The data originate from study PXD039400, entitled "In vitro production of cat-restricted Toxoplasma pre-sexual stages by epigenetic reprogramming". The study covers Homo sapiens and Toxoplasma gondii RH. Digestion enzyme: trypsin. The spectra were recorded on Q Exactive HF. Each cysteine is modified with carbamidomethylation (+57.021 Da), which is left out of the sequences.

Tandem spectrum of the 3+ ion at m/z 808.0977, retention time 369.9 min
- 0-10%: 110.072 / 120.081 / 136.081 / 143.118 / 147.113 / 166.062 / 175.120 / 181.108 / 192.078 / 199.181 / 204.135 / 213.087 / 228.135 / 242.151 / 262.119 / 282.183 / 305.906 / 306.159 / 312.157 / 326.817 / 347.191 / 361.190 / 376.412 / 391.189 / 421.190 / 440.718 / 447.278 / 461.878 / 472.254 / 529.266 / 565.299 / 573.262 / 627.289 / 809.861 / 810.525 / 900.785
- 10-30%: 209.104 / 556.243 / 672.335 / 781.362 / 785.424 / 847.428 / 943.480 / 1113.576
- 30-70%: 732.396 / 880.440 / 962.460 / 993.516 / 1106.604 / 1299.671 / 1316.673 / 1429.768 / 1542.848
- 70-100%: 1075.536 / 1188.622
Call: AHPDVFNVLLQILDDGRVTDGK
Confidence: 99%
Modified residues: none | Calculated mass: 2421.2652 Da | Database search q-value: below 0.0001 | Order taken from the database: A1-H2, V5-N7, G16-D20
Peak identities: 1075.54 y10, 1188.62 y11, 1429.77 y13, 1316.67 y12, 1542.85 y14, 962.46 y9, 880.44 b8, 993.52 b9, 1299.67 y12-17, 1106.60 b10, 732.40 y7, 781.36 b7, 672.34 int. PDVFNV, 209.10 b2, 847.43 y8, 181.11 a2, 472.25 int. RVTD, 312.16 int. PDV, 529.27 y10-18^2, 391.19 b7^2, 421.19 b4, 361.19 int. VFN, 440.72 b8^2, 242.15 int. LQ, 213.09 int. PD, 110.07 imm H, 120.08 imm F, 262.12 int. FN, 204.14 y2, 306.16 b3, 147.11 y1